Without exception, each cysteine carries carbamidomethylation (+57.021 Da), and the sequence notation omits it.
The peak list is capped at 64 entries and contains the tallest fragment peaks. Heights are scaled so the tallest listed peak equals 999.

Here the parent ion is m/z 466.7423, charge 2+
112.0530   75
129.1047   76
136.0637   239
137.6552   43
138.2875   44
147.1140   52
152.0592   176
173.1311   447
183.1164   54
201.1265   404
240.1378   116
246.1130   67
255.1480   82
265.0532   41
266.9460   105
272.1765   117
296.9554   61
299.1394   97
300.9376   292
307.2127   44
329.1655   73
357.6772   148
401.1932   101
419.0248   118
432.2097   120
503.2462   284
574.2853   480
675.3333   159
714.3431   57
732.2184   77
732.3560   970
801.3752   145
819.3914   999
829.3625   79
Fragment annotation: 173.1311 [a2], 183.1164 [b2-H2O], 201.1265 [b2], 240.1378 [b3-H2O], 246.1130 [internal SGT], 255.1480 [y2-NH3], 272.1765 [y2], 329.1655 [y6-H2O^2], 357.6772 [y7-H2O^2], 401.1932 [y8-H2O^2], 432.2097 [y3], 503.2462 [y4], 574.2853 [y5], 675.3333 [y6], 714.3431 [y7-H2O], 732.3560 [y7], 801.3752 [y8-H2O], 819.3914 [y8]
ID: ISGTAACPR, 99%
From protein: Large ribosomal subunit protein uL18 (rplR, A0A1D2LJI8)
Position in protein: 22-30
Precursor neutral mass: 931.470 Da
Order not shown by the fragments: P8-R9

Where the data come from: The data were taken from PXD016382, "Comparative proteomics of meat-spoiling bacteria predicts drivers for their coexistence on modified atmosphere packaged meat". The proteins were cleaved with trypsin. Instrument: Q Exactive HF-X, HCD.